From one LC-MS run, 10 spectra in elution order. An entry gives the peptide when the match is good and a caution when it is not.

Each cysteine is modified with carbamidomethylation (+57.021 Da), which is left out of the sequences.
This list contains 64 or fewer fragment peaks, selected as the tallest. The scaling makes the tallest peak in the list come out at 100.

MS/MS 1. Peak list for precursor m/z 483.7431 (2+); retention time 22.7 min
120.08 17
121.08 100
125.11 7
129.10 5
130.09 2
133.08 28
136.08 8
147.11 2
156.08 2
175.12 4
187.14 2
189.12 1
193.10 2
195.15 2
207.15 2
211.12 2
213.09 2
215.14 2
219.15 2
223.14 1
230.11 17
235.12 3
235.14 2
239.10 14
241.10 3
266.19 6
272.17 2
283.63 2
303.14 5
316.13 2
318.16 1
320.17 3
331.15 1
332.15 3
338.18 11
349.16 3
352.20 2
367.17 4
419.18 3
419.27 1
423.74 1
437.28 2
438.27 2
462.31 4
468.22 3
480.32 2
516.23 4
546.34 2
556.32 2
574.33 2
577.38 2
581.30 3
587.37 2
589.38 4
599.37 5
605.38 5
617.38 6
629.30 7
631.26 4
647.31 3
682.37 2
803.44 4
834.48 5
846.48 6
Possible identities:
1) YRPPDYR	65%
Fragment assignments:
  136.08 Y immonium
  175.12 y1
  303.14 b2-NH3
  320.17 b2
  338.18 y2
  629.30 b5
  647.31 y5

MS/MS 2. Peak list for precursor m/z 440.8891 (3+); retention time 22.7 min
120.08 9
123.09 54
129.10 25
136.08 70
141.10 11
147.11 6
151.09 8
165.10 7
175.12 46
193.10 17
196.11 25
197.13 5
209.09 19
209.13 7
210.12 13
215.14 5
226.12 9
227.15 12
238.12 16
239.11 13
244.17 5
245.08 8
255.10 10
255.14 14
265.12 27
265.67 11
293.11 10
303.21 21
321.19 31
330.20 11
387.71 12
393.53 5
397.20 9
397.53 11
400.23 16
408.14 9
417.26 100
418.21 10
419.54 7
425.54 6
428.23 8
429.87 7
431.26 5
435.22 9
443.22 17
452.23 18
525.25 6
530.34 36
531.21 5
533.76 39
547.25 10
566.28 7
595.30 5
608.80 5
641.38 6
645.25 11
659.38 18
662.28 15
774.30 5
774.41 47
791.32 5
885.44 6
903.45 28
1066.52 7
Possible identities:
1) YELTGLPEQDR	60%
Fragment assignments:
  136.08 Y immonium
  175.12 y1
  265.12 a2
  293.11 b2
  418.21 y3
  435.22 prec-NH3³⁺
  547.25 y4
  774.41 b7
  885.44 b8-H2O
  903.45 b8

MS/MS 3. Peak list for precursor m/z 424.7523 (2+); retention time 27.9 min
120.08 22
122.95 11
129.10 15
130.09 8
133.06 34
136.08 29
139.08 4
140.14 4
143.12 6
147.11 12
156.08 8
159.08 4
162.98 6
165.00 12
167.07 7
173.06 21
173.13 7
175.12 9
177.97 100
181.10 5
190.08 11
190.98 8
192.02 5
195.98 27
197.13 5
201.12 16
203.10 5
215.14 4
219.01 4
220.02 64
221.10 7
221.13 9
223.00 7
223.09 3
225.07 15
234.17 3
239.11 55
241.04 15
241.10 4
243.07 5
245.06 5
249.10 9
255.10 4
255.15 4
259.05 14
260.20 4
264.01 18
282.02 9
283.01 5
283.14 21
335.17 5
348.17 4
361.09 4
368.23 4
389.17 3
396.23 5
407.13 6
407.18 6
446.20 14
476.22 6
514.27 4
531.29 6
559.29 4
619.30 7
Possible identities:
1) (pyro)-QHVQILK	90%
Fragment assignments:
  129.10 y1-H2O
  130.09 y1-NH3
  147.11 y1
  249.10 b2
  260.20 y2
  348.17 b3
  476.22 b4

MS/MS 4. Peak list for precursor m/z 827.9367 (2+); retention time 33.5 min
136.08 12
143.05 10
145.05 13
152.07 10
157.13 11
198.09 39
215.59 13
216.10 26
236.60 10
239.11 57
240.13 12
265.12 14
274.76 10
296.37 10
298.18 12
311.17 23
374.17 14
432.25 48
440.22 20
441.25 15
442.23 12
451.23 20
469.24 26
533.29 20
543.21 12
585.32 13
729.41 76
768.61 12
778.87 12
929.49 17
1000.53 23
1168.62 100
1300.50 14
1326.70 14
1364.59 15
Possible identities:
1) GSALGTPAAAEPVTPTSK	90%
Fragment assignments:
  198.09 b3-H2O
  216.10 b3
  240.13 internal-PAA
  298.18 internal-PVT
  311.17 b4-H2O
  432.25 y4
  440.22 internal-PAAAE
  469.24 b6-H2O
  533.29 y5
  729.41 y7
  929.49 y9
  1000.53 y10
  1168.62 y12
  1326.70 y14

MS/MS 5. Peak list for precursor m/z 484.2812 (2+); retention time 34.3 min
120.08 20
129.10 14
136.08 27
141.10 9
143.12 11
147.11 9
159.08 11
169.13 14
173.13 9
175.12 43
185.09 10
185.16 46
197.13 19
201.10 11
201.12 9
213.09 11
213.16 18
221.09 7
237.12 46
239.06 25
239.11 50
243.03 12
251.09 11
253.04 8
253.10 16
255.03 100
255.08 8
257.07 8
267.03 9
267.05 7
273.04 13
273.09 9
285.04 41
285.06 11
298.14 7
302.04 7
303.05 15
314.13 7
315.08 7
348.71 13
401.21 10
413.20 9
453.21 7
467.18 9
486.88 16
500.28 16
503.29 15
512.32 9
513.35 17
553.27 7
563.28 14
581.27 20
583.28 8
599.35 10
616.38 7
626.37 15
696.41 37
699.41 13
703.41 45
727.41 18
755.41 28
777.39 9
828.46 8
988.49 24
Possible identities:
1) TGLPVVPER	90%
Fragment assignments:
  159.08 b2
  175.12 y1
  348.71 y6²⁺
  401.21 y3
  500.28 y4
  599.35 y5
  696.41 y6

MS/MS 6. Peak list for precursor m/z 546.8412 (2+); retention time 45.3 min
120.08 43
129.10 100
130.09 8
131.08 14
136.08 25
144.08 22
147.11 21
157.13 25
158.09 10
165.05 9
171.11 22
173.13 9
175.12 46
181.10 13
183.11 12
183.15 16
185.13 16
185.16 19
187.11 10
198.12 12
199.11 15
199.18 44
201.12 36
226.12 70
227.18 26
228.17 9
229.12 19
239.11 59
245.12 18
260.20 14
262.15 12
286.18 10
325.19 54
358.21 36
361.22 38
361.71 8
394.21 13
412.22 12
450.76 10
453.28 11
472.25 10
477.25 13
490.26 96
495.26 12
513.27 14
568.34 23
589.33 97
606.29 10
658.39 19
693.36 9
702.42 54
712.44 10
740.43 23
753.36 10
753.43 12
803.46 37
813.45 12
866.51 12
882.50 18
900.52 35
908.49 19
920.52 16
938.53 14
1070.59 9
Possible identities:
1) LLIGQPLPNK	90%
Fragment assignments:
  129.10 y1-H2O
  130.09 y1-NH3
  147.11 y1
  199.18 a2
  227.18 b2
  358.21 y3
  568.34 y5
  753.43 y7
  866.51 y8
Likely also present: KVPQVSTPTLVEVSR, charge 3, m/z 547.32; its peaks: y1 175.12, b2 228.17, y2 262.15, y3 361.22, b4 453.28, y4 490.26, y5 589.33, y6 702.42, b7 740.43, y7 803.46, y8 900.52, b9 938.53

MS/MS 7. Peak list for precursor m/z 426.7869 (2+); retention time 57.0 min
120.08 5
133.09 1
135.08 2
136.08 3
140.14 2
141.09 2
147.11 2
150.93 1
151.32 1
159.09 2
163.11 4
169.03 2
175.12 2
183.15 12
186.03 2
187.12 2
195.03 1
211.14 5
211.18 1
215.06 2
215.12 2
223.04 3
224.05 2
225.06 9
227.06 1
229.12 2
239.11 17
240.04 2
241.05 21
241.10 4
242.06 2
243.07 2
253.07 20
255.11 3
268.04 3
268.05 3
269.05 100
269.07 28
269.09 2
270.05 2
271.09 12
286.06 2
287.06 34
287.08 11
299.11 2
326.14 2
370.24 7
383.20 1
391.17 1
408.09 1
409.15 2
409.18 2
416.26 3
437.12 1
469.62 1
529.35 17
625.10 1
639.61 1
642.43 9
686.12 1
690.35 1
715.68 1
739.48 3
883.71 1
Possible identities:
1) LPILLQR	90%
Fragment assignments:
  175.12 y1
  183.15 a2
  211.14 b2
  370.24 y6²⁺
  416.26 y3
  529.35 y4
  642.43 y5
  739.48 y6

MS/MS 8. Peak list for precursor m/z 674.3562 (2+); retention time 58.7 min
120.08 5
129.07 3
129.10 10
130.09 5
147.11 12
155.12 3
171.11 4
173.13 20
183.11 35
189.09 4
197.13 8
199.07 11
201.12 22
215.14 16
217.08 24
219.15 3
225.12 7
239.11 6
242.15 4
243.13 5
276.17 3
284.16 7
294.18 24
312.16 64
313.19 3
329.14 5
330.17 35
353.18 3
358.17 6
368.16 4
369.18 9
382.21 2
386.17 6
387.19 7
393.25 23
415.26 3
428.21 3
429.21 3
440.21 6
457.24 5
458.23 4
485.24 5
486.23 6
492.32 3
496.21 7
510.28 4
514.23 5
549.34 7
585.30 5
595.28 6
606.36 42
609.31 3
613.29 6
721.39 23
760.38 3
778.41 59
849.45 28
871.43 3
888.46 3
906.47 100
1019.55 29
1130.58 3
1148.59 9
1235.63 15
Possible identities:
1) QAEVLAEFERR	85%
Fragment assignments:
  120.08 F immonium
  329.14 b3
  428.21 b4
  510.28 y8²⁺
  871.43 b8-NH3
  888.46 b8
  1019.55 y8
  1130.58 y9-H2O
  1148.59 y9

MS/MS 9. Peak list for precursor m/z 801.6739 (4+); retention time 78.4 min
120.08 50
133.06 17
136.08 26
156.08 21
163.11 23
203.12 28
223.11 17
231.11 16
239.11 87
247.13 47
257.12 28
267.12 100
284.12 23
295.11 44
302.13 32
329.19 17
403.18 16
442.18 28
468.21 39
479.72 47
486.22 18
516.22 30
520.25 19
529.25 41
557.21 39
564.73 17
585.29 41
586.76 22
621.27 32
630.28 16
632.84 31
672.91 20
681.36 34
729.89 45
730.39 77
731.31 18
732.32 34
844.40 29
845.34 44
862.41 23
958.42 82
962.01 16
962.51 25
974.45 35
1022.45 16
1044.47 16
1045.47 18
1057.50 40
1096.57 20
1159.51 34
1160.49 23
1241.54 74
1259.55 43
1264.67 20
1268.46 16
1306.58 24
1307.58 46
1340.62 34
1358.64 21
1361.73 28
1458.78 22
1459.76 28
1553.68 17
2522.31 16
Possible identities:
1) (ac)-STATTVAPAGIPATPGPVNPPPPEVSNPSKPGR	90%
Fragment assignments:
  284.12 b3-H2O
  302.13 b3
  329.19 y3
  403.18 b4
  486.22 b5-H2O
  585.29 b6-H2O
  632.84 y12²⁺
  681.36 y13²⁺
  729.89 y14²⁺
  730.39 y14²⁺ M+1
  962.01 y19²⁺
  962.51 y19²⁺ M+1
  1096.57 y22²⁺
  1264.67 y12
  1361.73 y13
  1458.78 y14

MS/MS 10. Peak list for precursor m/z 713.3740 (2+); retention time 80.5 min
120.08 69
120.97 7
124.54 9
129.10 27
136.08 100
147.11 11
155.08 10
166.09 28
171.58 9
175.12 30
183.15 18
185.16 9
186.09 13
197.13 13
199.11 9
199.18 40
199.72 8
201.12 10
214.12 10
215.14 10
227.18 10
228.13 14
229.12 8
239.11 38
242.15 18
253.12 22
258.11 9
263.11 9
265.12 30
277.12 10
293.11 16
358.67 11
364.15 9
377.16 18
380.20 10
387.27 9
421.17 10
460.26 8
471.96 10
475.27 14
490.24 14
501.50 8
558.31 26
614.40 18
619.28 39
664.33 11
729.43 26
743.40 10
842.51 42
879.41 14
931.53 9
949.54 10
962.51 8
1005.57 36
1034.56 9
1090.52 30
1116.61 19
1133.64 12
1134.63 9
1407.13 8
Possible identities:
1) YEQYLDNLLVR	99%
Fragment assignments:
  136.08 Y immonium
  175.12 y1
  265.12 a2
  293.11 b2
  387.27 y3
  421.17 b3
  558.31 y9-H2O²⁺
  614.40 y5
  729.43 y6
  842.51 y7
  1005.57 y8
  1116.61 y9-NH3
  1133.64 y9

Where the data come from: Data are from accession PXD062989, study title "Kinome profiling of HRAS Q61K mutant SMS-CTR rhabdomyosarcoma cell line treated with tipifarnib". This sample is of Homo sapiens origin. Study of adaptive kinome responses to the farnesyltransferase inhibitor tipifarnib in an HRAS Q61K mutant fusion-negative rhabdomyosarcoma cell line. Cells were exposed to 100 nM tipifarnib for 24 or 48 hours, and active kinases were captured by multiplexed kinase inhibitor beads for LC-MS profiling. Sample details: strain: SMS-CTR; material: rhabdomyosarcoma cell line; genotype: HRAS Q61K mutant; extract: multiplexed kinase inhibitor bead enrichment. The proteins underwent trypsin digestion. Data were collected with HCD fragmentation on Q Exactive HF.